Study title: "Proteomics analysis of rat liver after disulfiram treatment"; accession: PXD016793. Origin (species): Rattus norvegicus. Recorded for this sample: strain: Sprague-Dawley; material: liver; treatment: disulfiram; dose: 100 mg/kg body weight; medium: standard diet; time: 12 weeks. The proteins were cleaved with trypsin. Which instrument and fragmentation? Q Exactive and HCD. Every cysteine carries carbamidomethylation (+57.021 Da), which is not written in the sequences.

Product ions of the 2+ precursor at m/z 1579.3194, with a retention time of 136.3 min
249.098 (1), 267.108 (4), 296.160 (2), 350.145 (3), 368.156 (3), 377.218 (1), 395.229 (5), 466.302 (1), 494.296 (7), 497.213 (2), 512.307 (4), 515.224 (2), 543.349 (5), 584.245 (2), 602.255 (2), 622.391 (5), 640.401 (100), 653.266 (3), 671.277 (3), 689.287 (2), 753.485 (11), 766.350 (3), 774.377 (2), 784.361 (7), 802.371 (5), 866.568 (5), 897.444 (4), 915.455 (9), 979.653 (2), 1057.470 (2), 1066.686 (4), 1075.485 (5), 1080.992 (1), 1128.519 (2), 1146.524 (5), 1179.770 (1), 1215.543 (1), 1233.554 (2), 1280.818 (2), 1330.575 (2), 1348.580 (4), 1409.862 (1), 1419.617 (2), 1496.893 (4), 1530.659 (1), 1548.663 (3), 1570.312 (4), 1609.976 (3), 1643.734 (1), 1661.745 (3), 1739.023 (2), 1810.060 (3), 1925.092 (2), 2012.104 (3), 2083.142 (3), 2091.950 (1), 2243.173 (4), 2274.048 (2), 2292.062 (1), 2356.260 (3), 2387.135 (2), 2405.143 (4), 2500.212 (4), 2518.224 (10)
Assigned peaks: y5 at 543.349 | y6 at 640.401 | y7 at 753.485 | y8 at 866.568 | y9 at 979.653 | y10 at 1066.686 | y11 at 1179.770 | y12 at 1280.818 | y13 at 1409.862 | y14 at 1496.893 | y15 at 1609.976 | y16 at 1739.023 | y17 at 1810.060 | y18 at 1925.092 | y19 at 2012.104 | y20 at 2083.142 | y21 at 2243.173 | y22 at 2356.260 | b2 at 267.108 | b3 at 368.156 | b4 at 515.224 | b5 at 602.255 | b6 at 689.287 | b7 at 802.371 | b8 at 915.455 | b9 at 1075.485 | b10 at 1146.524 | b11 at 1233.554 | b12 at 1348.580 | b13 at 1419.617 | b14 at 1548.663 | b15 at 1661.745 | b19 at 2091.950 | b21 at 2292.062 | b22 at 2405.143 | b23 at 2518.224 | y6-18 at 622.391 | b2-18 at 249.098 | b3-18 at 350.145 | b4-18 at 497.213 | b5-18 at 584.245 | b6-18 at 671.277 | b7-18 at 784.361 | b8-18 at 897.444 | b9-18 at 1057.470 | b10-18 at 1128.519 | b11-18 at 1215.543 | b12-18 at 1330.575 | b14-18 at 1530.659 | b15-18 at 1643.734 | b20-18^2 at 1080.992 | b21-18 at 2274.048 | b22-18 at 2387.135 | b23-18 at 2500.212 | a7 at 774.377 | precursor-18^2 at 1570.312 | internal-PPT at 296.160 | internal-PPTV at 395.229 | internal-PPTVV at 494.296
Best candidate: EHTFSSLLCASDAELSETLSLLLPPTVVK
Probability correct: 0.99
Competing matches: none close
Elemental formula: C140H229N33O47S
Mass error: -0.7 ppm
Explained intensity: 96%
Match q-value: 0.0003
Order not fixed by the main ion series: E1-H2, P25-K29